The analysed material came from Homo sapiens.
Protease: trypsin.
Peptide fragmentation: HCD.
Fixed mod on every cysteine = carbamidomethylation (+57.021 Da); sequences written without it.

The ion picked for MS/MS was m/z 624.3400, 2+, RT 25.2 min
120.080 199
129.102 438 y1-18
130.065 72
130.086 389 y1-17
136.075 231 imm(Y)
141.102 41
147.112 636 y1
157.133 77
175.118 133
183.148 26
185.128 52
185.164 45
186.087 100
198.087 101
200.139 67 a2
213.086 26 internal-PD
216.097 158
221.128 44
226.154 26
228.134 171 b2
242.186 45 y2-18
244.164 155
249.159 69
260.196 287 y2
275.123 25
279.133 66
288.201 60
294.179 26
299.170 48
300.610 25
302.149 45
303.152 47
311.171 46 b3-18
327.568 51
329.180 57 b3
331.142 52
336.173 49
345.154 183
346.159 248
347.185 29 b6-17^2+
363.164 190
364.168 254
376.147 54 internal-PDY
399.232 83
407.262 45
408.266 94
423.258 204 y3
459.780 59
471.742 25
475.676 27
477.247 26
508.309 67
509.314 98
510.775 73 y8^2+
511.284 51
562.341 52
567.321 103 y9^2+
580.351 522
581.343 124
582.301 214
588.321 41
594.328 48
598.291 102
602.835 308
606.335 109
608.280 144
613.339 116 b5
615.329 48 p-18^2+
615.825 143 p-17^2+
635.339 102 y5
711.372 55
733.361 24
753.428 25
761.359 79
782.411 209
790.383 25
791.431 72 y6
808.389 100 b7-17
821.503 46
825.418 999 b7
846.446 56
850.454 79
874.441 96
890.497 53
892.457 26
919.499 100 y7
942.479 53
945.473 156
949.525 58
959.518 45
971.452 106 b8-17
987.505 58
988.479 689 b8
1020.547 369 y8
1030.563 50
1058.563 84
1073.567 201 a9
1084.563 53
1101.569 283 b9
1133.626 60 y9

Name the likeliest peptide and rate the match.
[+43.0058]-ALTQRPDYIK (confidence 0.99)

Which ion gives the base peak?
The peak at m/z 825.418 is the ion b7, which here means the first 7 residues (ALTQRPD), charge 1+.

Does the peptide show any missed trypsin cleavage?
No missed cleavages.